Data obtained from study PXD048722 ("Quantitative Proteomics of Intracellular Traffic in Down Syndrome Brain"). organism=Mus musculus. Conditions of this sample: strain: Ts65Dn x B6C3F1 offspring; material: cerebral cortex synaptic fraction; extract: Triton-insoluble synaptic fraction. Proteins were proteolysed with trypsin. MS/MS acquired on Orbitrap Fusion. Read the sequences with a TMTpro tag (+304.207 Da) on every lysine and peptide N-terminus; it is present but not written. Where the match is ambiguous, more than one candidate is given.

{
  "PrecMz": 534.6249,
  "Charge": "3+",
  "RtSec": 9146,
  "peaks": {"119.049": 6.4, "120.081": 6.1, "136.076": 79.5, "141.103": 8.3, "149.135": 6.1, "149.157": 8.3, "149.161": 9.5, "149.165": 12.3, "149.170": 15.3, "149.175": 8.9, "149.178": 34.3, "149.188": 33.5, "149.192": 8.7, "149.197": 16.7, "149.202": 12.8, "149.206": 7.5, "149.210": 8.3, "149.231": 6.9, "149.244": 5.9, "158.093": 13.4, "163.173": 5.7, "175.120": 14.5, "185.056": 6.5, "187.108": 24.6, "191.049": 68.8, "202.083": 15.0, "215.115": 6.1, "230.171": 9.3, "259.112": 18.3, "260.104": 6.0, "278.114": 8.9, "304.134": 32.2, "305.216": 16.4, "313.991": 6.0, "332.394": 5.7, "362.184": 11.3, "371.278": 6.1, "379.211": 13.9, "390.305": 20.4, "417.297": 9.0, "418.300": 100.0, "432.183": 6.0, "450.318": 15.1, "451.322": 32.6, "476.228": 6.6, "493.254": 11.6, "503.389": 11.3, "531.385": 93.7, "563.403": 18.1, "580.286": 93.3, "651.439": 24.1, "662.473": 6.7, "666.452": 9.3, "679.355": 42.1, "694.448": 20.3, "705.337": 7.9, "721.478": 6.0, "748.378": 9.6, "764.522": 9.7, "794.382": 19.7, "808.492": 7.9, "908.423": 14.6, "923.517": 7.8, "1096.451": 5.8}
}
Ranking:
  LLYNN(+0.98)VSNFGR (0.99)
PTMs: deamidation on N5
Elemental formula: C66[13C]7H113N17[15N]2O21
Calculated monoisotopic mass: 1600.8534 Da
Explained intensity: 56%
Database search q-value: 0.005
Measured neutral mass: 1600.853 Da
Order not fixed by the main ion series: F9-G10
Peak annotations: 175.120 = y1, 379.211 = y3, 493.254 = y4, 580.286 = y5, 679.355 = y6, 794.382 = y7, 908.423 = y8, 418.300 = b1, 531.385 = b2, 694.448 = b3, 808.492 = b4, 923.517 = b5, 158.093 = y1-NH3, 215.115 = y2-NH3, 362.184 = y3-NH3, 476.228 = y4-NH3, 390.305 = a1, 503.389 = a2, 666.452 = a3, 187.108 = internal-VS, 202.083 = internal-SN, 278.114 = internal-YN, 120.081 = immonium F, 136.076 = immonium Y, 305.216 = tag ion